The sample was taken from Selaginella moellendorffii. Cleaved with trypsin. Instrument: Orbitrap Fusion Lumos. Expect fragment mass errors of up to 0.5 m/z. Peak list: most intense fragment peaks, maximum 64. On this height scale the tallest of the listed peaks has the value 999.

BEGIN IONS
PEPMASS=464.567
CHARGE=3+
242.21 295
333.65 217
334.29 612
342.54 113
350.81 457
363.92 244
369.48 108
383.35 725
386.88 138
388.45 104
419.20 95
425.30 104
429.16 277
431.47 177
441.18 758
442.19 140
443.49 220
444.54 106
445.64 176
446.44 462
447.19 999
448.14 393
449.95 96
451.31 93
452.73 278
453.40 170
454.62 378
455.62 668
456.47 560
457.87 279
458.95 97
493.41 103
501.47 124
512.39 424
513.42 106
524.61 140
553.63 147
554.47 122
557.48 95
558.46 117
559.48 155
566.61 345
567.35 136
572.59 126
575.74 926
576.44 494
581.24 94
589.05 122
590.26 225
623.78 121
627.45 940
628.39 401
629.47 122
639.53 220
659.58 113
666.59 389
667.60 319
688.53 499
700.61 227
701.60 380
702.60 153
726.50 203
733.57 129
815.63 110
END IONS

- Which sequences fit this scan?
  IKPDPDVDAFM[+15.9949]K
Confidence: 0.99
Other candidates: none

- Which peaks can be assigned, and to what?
  y5 at 627.45, y10²⁺ at 575.74, y3 or b8²⁺ at 441.18, b7²⁺ at 383.35, y4 at 512.39, y5+i at 628.39, b6 at 666.59, b2 at 242.21, y6²⁺ at 363.92, y6 at 726.50, y4+i at 513.42

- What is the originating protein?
  ATP-binding cassette transporter (SmABCG26, D8RL86), residues 274 to 285; the same sequence is also encoded elsewhere (other genes: 9).